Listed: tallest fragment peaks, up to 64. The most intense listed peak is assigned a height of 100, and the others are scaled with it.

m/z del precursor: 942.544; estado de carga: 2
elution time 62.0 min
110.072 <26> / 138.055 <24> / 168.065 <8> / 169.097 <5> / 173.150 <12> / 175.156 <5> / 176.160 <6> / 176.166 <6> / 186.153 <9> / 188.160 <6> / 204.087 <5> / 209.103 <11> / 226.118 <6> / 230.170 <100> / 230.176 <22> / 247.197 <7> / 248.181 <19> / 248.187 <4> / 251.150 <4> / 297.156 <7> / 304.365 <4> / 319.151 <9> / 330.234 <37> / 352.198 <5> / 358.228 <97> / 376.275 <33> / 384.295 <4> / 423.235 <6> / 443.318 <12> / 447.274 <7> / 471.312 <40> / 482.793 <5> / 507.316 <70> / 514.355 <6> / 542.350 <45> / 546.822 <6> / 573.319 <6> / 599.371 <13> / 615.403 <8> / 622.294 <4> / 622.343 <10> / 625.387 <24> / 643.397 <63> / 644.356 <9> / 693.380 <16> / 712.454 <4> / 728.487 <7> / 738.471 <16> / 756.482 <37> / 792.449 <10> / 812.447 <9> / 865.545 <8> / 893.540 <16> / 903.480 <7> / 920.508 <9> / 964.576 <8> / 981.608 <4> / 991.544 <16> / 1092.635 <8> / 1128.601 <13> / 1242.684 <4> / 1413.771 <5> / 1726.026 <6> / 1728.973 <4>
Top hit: [TMT6plex]-QIATLHAQVADMK[TMT6plex]
ID confidence: 0.99
Modified residues: a TMT 6/10/11-plex tag on the N-terminus and a TMT 6/10/11-plex tag on K13; Molecular formula: C77[13C]8H144N20[15N]2O23S; Monoisotopic mass: 1883.0704 Da; Matched intensity: 78%; Bonds covered: 12 of 12; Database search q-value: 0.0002; Protein: Myosin-9 (MYH9, P35579); Position in protein: 1358-1370; Observed mass: 1883.073 Da
Annotated peaks: 110.072 = H immonium; 209.103 = internal-HA; 230.170 = whole tag; 251.150 = internal-LH; 330.234 = a_1; 352.198 = internal-TLH; 358.228 = b_1; 376.275 = y_1; 423.235 = internal-ATLH; 443.318 = a_2; 447.274 = b_6²⁺; 471.312 = b_2; 482.793 = b_7²⁺; 507.316 = y_2; 514.355 = a_3; 542.350 = b_3; 546.822 = b_8²⁺; 615.403 = a_4; 622.343 = y_3; 625.387 = b_4-H2O; 643.397 = b_4; 693.380 = y_4; 728.487 = a_5; 738.471 = b_5-H2O; 756.482 = b_5; 792.449 = y_5; 865.545 = a_6; 893.540 = b_6; 903.480 = y_6-NH3; 920.508 = y_6; 964.576 = b_7; 991.544 = y_7; 1092.635 = b_8; 1128.601 = y_8; 1413.771 = y_11

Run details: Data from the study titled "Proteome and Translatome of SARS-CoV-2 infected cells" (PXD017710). Biological source: Homo sapiens. The sample: run type: fraction series; material: cells; fraction: 5. Protease used: trypsin. Mass spectrometer Q Exactive HF, fragmentation HCD.